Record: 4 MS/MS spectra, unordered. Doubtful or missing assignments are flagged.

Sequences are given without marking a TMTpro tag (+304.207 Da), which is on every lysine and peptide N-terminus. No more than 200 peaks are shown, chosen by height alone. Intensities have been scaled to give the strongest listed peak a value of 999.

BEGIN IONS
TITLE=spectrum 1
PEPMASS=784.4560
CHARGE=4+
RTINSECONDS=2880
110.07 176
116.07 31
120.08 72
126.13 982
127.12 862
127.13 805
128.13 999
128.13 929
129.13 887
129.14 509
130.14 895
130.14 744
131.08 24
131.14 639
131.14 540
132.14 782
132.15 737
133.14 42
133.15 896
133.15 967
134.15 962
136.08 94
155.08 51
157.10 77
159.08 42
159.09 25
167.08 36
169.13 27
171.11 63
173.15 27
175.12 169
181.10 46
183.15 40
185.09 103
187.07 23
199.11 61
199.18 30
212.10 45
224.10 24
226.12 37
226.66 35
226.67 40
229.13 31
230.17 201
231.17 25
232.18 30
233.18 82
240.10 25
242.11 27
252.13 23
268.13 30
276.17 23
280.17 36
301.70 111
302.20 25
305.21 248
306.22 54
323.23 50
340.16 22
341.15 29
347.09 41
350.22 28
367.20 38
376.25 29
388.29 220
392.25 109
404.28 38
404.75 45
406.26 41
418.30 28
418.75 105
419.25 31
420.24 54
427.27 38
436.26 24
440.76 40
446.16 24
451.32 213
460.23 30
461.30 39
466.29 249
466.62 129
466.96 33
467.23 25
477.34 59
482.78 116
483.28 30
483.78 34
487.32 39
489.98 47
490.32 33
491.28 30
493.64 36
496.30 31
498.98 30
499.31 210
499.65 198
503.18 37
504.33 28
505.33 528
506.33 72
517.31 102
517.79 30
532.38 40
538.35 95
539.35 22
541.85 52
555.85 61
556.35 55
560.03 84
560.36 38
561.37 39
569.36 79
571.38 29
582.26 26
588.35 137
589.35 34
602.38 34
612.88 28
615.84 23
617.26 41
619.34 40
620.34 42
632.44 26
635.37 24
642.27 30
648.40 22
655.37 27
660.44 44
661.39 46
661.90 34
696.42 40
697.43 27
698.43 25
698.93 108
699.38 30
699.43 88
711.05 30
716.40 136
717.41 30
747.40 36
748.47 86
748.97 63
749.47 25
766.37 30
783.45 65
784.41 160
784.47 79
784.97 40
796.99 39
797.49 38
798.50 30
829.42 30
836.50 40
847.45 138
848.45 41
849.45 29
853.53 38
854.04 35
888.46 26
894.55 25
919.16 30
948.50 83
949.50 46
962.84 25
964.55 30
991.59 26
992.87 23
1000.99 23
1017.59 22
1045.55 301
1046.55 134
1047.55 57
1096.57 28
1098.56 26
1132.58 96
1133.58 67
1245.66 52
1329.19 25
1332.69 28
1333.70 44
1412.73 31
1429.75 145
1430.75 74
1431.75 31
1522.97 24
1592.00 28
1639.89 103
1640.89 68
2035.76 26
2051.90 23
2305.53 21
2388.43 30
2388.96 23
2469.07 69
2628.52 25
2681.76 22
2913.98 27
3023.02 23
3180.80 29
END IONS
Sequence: SLPPHQKVPLPSLSPTMQAGTIAR
Chance of being right: 99%
Annotated peaks: reporter (128.13), reporter (126.13), reporter (133.15), reporter (134.15), reporter (128.13), reporter (133.15), reporter (130.14), reporter (129.13), reporter (127.12), reporter (127.13), reporter (132.14), reporter (130.14), reporter (132.15), reporter (131.14), reporter (131.14), b2+ (505.33), reporter (129.14), y10+ (1045.55), b7+++ (466.29), intact tag (305.21), b8+++ (499.31), b8+++ iso1 (499.65), immonium H (110.07), y1+ (175.12), y14+ (1429.75), y8+ (847.45), y6+ (588.35), y7+ (716.40), y10+ iso1 (1046.55), b7+++ iso1 (466.62), b6++ (482.78), b1+ (392.25), b7++ (698.93), b5++ (418.75), int(PS) (185.09), y16+ (1639.89), y5+ (517.31), y11+ (1132.58), b7++ iso1 (699.43), b8++ (748.47), y9+ (948.50), b10+++ (569.36), int(PS-CO) (157.10), y14+ iso1 (1430.75), b2+ iso1 (506.33), y16+ iso1 (1640.89), y11+ iso1 (1133.58), int(PT-CO) (171.11), b8++ iso1 (748.97), int(PT) (199.11), a2+ (477.34), y10+ iso2 (1047.55), intact tag iso1 (306.22), y12+ (1245.66), int(PT-H2O) (181.10), y9+ iso1 (949.50), y13+ iso1 (1333.70), int(QKV) (660.44), int(GT) (159.08), reporter (133.14), y8+ iso1 (848.45), b5+ (836.50), int(KV) (532.38), b2-H2O+ (487.32), b9++ (796.99), int(QK) (561.37), int(HQKV) (797.49), b10++ (853.53), int(PS-H2O) (167.08), b10++ iso1 (854.04), b6++ iso2 (483.78), b3+ (602.38), y6+ iso1 (589.35), b7+++ iso2 (466.96), y14+ iso2 (1431.75), y2-NH3+ (229.13), y14-NH3+ (1412.73), b5++ iso1 (419.25), y7+ iso1 (717.41), y7-NH3+ (699.38), b6+ (964.55), int(PPHQ) (460.23), b6++ iso1 (483.28), int(HQKV) iso1 (798.50), y8+ iso2 (849.45), y13+ (1332.69), int(PHQKV) (894.55), int(HQK) (698.43), b8++ iso2 (749.47), int(GT-CO) (131.08)

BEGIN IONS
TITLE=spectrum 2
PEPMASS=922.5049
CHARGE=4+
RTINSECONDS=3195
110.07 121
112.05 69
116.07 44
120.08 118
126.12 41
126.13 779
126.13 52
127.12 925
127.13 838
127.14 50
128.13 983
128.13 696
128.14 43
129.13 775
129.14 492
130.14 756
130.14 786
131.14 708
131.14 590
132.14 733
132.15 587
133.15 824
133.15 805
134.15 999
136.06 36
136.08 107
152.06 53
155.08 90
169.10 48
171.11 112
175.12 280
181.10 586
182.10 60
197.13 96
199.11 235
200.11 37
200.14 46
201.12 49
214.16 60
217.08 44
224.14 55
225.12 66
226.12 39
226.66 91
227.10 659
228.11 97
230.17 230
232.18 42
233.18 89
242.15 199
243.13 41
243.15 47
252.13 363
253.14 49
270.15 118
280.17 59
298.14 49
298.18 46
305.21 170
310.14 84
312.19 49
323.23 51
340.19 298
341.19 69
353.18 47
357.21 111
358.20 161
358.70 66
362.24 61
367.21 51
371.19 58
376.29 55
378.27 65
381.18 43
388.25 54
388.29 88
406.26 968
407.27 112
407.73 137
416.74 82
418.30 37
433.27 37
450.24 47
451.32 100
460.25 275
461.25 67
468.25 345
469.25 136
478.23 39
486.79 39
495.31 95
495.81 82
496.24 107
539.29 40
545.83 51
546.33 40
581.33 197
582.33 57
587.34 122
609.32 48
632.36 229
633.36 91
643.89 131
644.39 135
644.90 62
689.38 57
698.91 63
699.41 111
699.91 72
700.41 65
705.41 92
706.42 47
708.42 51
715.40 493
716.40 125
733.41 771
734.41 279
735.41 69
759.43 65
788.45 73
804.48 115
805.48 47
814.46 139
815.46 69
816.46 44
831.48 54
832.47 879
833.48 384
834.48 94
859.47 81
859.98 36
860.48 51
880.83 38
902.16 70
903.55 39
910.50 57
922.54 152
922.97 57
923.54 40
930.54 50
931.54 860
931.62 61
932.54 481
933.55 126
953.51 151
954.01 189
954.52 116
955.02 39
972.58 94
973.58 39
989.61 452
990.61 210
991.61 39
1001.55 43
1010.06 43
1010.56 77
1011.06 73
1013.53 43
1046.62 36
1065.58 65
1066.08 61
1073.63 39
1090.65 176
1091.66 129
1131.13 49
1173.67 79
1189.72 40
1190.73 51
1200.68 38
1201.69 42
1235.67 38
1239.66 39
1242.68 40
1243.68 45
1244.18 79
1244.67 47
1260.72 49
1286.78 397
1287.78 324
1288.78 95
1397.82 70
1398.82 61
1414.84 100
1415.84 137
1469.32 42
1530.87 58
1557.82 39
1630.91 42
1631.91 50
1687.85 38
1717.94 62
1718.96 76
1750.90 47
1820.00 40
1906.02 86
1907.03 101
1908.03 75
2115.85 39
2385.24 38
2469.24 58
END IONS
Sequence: TPETVVPTAPELQISTSTDQPVTPKPTSR as its M+1 isotope
Chance of being right: 65%
Alternatives: TPETVVPTAPELQ(+0.98)ISTSTDQPVTPKPTSR (20%); other (15%)
Annotated peaks (first sequence): reporter (134.15), reporter (128.13), b1+ (406.26), reporter (127.12), b5+ (832.47), b6+ (931.54), reporter (127.13), reporter (133.15), reporter (133.15), reporter (130.14), reporter (126.13), reporter (129.13), b4+ (733.41), reporter (130.14), reporter (132.14), reporter (131.14), reporter (128.13), int(PE) (227.10), reporter (131.14), reporter (132.15), int(PT-H2O) (181.10), b4-H2O+ (715.40), reporter (129.14), b6+ iso1 (932.54), y6+ (989.61), y9+ (1286.78), b5+ iso1 (833.48), int(PTA-H2O) (252.13), int(PELQ) (468.25), y9+ iso1 (1287.78), int(PEL) (340.19), y1+ (175.12), b4+ iso1 (734.41), y4+ (460.25), int(PT) (199.11), b3+ (632.36), y6+ iso1 (990.61), int(LQ) (242.15), int(PELQI) (581.33), y15++ iso1 (954.01), y7+ (1090.65), intact tag (305.21), y15++ (953.51), b5-H2O+ (814.46), y10+ iso1 (1415.84), int(PELQ) iso1 (469.25), y9++ iso1 (644.39), y9++ (643.89), y7+ iso1 (1091.66), b6+ iso2 (933.55), b4-H2O+ iso1 (716.40), int(PTA) (270.15), y15++ iso2 (954.52), a5+ (804.48), b1+ iso1 (407.27), int(PT-CO) (171.11), y10-NH3++ (699.41), int(PTAPE) (496.24), y15+ iso1 (1907.03), y10+ (1414.84), int(PE) iso1 (228.11), int(VP) (197.13), y9+ iso2 (1288.78), y6++ (495.31), y6-NH3+ (972.58), b5+ iso2 (834.48), a4+ (705.41), b3+ iso1 (633.36), y15+ (1906.02), y6++ iso1 (495.81), y13++ (859.47), y20++ iso1 (1244.18), y16++ iso1 (1010.56), y13+ iso1 (1718.96), y15+ iso2 (1908.03), y16++ iso2 (1011.06), y10-NH3++ iso1 (699.91), y10-NH3+ (1397.82), int(PEL) iso1 (341.19), b4+ iso2 (735.41), b5-H2O+ iso1 (815.46), y4+ iso1 (461.25), int(EL-H2O) (225.12), y10-NH3++ iso2 (700.41), a1+ (378.27), y17-NH3++ (1065.58), y10-H2O++ (698.91), y13+ (1717.94), y9++ iso2 (644.90), y17-NH3++ iso1 (1066.08), y10-NH3+ iso1 (1398.82), int(LQ-CO) (214.16), int(PT-H2O) iso1 (182.10), int(VPT-H2O) (280.17), int(ELQ) (371.19), int(PELQI) iso1 (582.33), reporter (126.13), y8+ iso1 (1190.73), y13++ iso2 (860.48), y7++ (545.83), reporter (127.14), y12+ iso1 (1631.91), int(TV) (201.12), int(APE) (298.14), int(PTA-H2O) iso1 (253.14), int(PTAPEL) (609.32), int(AP) (169.10), a4+ iso1 (706.42), y20++ iso2 (1244.67), int(ELQ-H2O) (353.18), int(LQ) iso1 (243.15), a5+ iso1 (805.48), int(VPT) (298.18), y20++ (1243.68), int(TD) (217.08), b5-H2O+ iso2 (816.46), y16++ (1010.06), y16-NH3++ (1001.55), reporter (128.14), y12+ (1630.91), b9+ iso1 (1201.69), int(EL) (243.13), reporter (126.12), y7++ iso1 (546.33), y8+ (1189.72), y6-NH3++ (486.79), y15++ iso3 (955.02), a6+ (903.55), y6+ iso2 (991.61), y7-NH3+ (1073.63), int(QP) (226.12), y6-NH3+ iso1 (973.58), b9+ (1200.68), int(PT) iso1 (200.11), y13++ iso1 (859.98)

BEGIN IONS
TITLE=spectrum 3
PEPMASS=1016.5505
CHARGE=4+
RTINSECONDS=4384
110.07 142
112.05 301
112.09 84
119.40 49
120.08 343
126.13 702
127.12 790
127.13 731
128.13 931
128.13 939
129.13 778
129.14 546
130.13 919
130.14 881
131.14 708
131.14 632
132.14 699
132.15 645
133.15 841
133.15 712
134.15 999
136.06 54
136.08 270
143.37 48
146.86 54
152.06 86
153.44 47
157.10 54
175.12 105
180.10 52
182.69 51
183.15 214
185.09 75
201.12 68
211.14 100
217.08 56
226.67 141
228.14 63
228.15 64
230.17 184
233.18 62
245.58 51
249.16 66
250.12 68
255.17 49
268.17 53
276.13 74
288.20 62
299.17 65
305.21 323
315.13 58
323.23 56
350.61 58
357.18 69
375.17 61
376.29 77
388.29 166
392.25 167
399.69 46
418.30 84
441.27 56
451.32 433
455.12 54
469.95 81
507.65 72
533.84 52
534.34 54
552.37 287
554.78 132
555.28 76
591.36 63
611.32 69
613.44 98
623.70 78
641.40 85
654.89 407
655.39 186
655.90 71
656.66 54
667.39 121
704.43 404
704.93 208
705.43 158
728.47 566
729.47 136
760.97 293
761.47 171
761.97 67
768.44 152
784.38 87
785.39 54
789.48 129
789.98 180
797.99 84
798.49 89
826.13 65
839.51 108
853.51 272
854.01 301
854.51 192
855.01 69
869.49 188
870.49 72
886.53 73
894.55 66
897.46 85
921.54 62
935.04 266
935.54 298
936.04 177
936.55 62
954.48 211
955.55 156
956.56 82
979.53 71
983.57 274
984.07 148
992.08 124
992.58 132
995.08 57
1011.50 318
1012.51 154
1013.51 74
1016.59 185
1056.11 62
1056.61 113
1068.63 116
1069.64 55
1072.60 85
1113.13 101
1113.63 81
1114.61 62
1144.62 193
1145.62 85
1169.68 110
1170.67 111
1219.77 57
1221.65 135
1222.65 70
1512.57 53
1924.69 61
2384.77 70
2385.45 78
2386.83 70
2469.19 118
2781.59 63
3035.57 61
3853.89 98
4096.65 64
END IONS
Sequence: LKSENQVLGQYIENLM(+15.99)SASSVFQTTDTK as its M+3 isotope
Chance of being right: 99%
Annotated peaks: reporter (134.15), reporter (128.13), reporter (128.13), reporter (130.13), reporter (130.14), reporter (133.15), reporter (127.12), reporter (129.13), reporter (127.13), reporter (133.15), reporter (131.14), reporter (126.13), reporter (132.14), reporter (132.15), reporter (131.14), reporter (129.14), y1+ (451.32), b6++ (654.89), b7++ (704.43), immonium F (120.08), intact tag (305.21), b10++ iso1 (854.01), b11++ iso1 (935.54), b8++ (760.97), y2+ (552.37), b10++ (853.51), immonium Y (136.08), b11++ (935.04), b7++ iso1 (704.93), y7+ (1144.62), b10++ iso2 (854.51), y5+ (869.49), b6++ iso1 (655.39), b9++ iso1 (789.98), b11++ iso2 (936.04), b8++ iso1 (761.47), b7++ iso2 (705.43), y4+ (768.44), b9++ (789.48), y3+ (667.39), b13++ iso1 (1056.61), b14++ (1113.13), y7+ iso1 (1145.62), b1+ (418.30), b14++ iso1 (1113.63), y5+ iso1 (870.49), b6++ iso2 (655.90), y6-H2O+ (979.53), int(IEN) (357.18), b10++ iso3 (855.01), b8++ iso2 (761.97), int(LGQ) (299.17), b11++ iso3 (936.55), b13++ (1056.11), int(NLM(+15.99)) (375.17), b4++ iso1 (534.34), b4++ (533.84)

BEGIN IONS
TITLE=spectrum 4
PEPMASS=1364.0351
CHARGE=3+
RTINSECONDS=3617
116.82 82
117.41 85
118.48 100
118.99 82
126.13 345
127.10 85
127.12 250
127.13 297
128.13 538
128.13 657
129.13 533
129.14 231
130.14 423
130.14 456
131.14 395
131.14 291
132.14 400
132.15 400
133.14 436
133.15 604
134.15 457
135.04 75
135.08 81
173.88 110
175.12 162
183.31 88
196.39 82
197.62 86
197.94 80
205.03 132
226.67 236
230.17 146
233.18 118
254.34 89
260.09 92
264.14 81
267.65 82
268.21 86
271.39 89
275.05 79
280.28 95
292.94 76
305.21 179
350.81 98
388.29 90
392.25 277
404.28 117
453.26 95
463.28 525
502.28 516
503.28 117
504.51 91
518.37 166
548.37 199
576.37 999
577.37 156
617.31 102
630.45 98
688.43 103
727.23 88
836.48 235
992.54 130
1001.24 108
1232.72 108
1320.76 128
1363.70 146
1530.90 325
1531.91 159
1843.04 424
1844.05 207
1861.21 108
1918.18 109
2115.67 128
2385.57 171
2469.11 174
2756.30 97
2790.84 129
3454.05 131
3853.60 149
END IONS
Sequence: SALPYSSFSSDQGLGESSAAPSQPITAVKDMPVR as its M+1 isotope
Chance of being right: 75%
Alternatives: SALPYSSFSSDQ(+0.98)GLGESSAAPSQPITAVKDMPVR (10%)
A deamidated peptide is hard to tell from a heavier isotope of the unmodified one.
Annotated peaks (first sequence): b3+ (576.37), reporter (128.13), reporter (133.15), reporter (128.13), reporter (129.13), b2+ (463.28), y4+ (502.28), reporter (134.15), reporter (130.14), reporter (133.14), y14+ (1843.04), reporter (130.14), reporter (132.15), reporter (132.14), reporter (131.14), reporter (126.13), y11+ (1530.90), reporter (127.13), reporter (131.14), b1+ (392.25), reporter (127.12), b5+ (836.48), reporter (129.14), y14+ iso1 (1844.05), a3+ (548.37), intact tag (305.21), y1+ (175.12), y11+ iso1 (1531.91), b3+ iso1 (577.37), prec+++ (1363.70), b7-H2O+ (992.54), y9+ (1320.76), y4+ iso1 (503.28), y5+ (617.31)

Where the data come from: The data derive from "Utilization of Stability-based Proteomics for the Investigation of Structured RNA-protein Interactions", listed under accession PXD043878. The sample comes from Homo sapiens. Sample conditions: strain: LNCaP; material: nuclear lysate. Digestion of the proteins employed trypsin. Data were collected with HCD fragmentation on Orbitrap Exploris 480.